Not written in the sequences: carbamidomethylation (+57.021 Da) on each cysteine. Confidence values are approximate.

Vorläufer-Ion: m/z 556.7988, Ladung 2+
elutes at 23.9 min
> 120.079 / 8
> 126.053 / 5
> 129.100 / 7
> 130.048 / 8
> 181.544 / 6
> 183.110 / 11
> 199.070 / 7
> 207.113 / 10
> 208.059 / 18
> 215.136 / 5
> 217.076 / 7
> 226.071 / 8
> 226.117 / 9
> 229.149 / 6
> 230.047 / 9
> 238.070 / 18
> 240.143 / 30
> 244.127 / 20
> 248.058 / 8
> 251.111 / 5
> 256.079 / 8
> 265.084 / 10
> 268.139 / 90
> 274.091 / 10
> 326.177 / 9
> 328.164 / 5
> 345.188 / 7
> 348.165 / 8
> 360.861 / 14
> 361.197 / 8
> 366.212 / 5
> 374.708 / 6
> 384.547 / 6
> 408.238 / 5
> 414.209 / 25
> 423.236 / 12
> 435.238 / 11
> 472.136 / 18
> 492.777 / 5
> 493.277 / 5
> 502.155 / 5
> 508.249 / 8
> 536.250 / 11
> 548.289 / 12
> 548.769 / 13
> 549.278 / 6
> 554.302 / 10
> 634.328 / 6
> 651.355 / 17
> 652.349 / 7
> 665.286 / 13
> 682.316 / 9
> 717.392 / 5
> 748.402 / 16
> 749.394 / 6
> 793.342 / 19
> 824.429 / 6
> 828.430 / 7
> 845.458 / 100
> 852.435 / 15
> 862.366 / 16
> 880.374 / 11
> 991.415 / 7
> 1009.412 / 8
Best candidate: [Gln->pyro-Glu]-QRPPPPGRPQ (99%)
Mods: cyclisation to pyroglutamate on the N-terminus
Precursor mass error: -5.1 ppm
Backbone bonds with an ion: 5 of 9
Protein: Basic salivary proline-rich protein 3 (PRB3, Q04118)
Taxon: Homo sapiens
Measured neutral mass: 1111.583 Da
Order taken from the database: Q1-R2, P6-R8, P9-Q10
Fragment matches:
  845.458 y8+
  268.139 b2+
  240.143 a2+
  244.127 y2+
  651.355 y6+
  748.402 y7+
  852.435 b8-NH3+
  423.236 y8++
  548.289 precursor-NH3++
  435.238 b8++
  554.302 y5+
  326.177 y6++
  226.117 y2-H2O+
  348.165 b3-NH3+
  130.048 y1-NH3+
  828.430 y8-NH3+
  634.328 y6-NH3+
  374.708 y7++
  493.277 y9-NH3++ 13C
  251.111 b2-NH3+
  492.777 y9-NH3++

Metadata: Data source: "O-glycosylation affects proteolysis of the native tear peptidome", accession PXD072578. The sample derives from Homo sapiens. Recorded for this sample: material: tear fluid; extract: endogenous peptides (10 kDa filtrate). Protease treatment was omitted before the peptides were measured. For these measurements the instrument was Orbitrap Eclipse and fragmentation was done by HCD.